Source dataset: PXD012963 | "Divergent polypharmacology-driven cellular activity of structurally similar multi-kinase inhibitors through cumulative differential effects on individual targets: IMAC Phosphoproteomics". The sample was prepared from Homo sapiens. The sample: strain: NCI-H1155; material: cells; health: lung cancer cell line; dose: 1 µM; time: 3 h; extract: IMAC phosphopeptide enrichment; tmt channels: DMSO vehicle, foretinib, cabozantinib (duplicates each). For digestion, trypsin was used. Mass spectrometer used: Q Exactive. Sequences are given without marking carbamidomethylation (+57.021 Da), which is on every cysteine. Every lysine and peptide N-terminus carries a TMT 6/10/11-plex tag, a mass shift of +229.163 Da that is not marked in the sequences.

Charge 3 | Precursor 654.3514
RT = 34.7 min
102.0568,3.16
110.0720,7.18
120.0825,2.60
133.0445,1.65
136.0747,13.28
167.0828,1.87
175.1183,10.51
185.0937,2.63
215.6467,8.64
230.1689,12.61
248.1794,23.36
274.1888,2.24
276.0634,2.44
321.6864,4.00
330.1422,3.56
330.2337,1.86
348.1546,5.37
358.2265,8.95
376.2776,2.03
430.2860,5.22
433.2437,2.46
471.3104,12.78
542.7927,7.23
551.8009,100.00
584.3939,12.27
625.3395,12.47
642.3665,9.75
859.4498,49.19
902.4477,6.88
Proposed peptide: QLICDPSYIPDRVR
Reliability: firm
Modified residues: only the fixed ones; Theoretical neutral mass: 1960.0403 Da; Matched intensity: 84%; Bonds covered: 8 of 13; Protein's organism: Homo sapiens
Labelled peaks: 136.07 = immonium Y, 175.12 = y1, 215.65 = y3++, 230.17 = cleaved tag, 274.19 = y2, 276.06 = internal CD, 321.69 = y5++, 330.14 = internal PSY-H2O, 330.23 = a1, 348.15 = internal PSY, 358.23 = b1, 430.29 = y3, 471.31 = b2, 542.79 = y9-H2O++, 551.80 = y9++, 584.39 = b3, 625.34 = y5-NH3, 642.37 = y5, 859.45 = b5